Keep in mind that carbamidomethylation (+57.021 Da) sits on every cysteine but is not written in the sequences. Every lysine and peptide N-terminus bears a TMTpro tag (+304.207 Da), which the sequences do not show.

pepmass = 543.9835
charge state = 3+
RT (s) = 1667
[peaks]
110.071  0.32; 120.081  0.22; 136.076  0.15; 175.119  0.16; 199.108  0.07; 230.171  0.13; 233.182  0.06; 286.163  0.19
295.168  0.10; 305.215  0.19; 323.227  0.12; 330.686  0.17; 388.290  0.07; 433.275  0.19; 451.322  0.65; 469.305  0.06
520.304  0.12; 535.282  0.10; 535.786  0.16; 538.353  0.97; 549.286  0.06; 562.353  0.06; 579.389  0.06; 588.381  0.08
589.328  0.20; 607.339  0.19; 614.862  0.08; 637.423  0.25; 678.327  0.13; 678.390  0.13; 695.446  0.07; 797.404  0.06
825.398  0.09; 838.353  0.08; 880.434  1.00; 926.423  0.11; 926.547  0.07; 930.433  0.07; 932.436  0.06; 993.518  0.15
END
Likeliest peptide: QSSASDLVSK
How sure: almost certain, 99%
Runners-up: nothing close
Formula: C57[13C]14H122N14[15N]4O24
Theoretical neutral mass: 1628.9230 Da
Mass error: +3.4 ppm
Matched intensity: 54%
Cleavages seen: 7 of 9
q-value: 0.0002
Protein: Histone-lysine N-methyltransferase 2A (KMT2A, Q03164)
Location: 2290-2299
Assigned peaks: y1 +K 451.322, y2 +S 538.353, y3 +V 637.423, b1 +Q 433.275, b2 +S 520.304, b3 +S 607.339, b6 +ASD 880.434, b7 +L 993.518, b3-18 589.328, intact tag 305.215

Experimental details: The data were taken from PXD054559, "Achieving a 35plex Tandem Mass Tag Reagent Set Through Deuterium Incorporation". Species of origin: Homo sapiens. Sample conditions: material: cells. Digestion protease: trypsin. Fragmentation: HCD.